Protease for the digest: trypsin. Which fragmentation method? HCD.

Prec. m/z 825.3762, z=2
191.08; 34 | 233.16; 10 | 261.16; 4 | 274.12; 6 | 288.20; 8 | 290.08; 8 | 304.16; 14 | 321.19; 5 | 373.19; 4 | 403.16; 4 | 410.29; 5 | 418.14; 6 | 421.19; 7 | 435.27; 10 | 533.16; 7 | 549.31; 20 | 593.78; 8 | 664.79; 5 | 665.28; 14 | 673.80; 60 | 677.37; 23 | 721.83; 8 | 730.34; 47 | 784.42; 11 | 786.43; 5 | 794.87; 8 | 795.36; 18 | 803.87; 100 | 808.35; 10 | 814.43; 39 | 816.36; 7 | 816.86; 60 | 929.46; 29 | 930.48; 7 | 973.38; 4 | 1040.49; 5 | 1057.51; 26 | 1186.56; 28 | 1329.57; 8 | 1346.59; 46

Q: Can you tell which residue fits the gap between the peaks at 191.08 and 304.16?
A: That is a gap of 113.08, so it matches leucine or isoleucine (L/I) (residue mass 113.08).

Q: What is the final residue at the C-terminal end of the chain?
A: R, that is, arginine.

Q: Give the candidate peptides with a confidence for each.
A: [+43.0058]-FIC[+57.0215]EQDHQNFLR
Confidence: 0.99

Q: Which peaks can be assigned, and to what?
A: y2 (288.20) | y3 (435.27) | y4 (549.31) | y5 (677.37) | y6 (814.43) | y7 (929.46) | y8 (1057.51) | y9 (1186.56) | y9++ (593.78) | y10 (1346.59) | y10++ (673.80) | y11++ (730.34) | b1 (191.08) | b2 (304.16) | b7 (973.38) | y8-NH3 (1040.49) | y10-NH3 (1329.57) | y10-H2O++ (664.79) | y10-NH3++ (665.28) | y11-NH3++ (721.83) | parent-H2O++ (816.36) | parent-NH3++ (816.86) | FL-CO internal (233.16) | FL internal (261.16) | IC[+57.0215] internal (274.12) | C[+57.0215]E internal (290.08) | IC[+57.0215]E internal (403.16) | C[+57.0215]EQ internal (418.14) | C[+57.0215]EQD internal (533.16)

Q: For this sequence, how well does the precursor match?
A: m/z calculated: 825.3781. Resulting error: -2.3 ppm.

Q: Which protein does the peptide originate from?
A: Heat shock protein 105 kDa (HSPH1, Q92598), residues 656 to 667.

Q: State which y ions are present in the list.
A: y2, y3, y4, y5, y6, y7, y8, y9, y10 and y11.

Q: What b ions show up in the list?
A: b1, b2 and b7.